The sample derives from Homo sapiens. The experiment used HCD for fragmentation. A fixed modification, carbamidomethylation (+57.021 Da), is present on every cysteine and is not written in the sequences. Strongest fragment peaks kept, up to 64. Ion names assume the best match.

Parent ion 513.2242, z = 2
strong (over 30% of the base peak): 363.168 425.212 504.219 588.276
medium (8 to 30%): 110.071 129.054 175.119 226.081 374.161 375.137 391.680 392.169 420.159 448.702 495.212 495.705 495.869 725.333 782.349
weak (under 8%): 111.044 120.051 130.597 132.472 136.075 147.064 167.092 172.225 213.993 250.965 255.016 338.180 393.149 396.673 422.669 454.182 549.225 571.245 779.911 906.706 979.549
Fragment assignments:
175.12 → y1
338.18 → y2
425.21 → y3
588.28 → y4
725.33 → y5
363.17 → y5²⁺
782.35 → y6
391.68 → y6²⁺
448.70 → y7²⁺
571.25 → y4-NH3
226.08 → b2-H2O
420.16 → b4-H2O
504.22 → p-H2O²⁺
110.07 → Imm-H
136.08 → Imm-Y
Shortlist:
1) ENGHYSYR, 99%
Mods: none
Mass error: -2.3 ppm
Share of listed intensity explained: 71%
Bond coverage: 7 of 7
Measured neutral mass: 1024.434 Da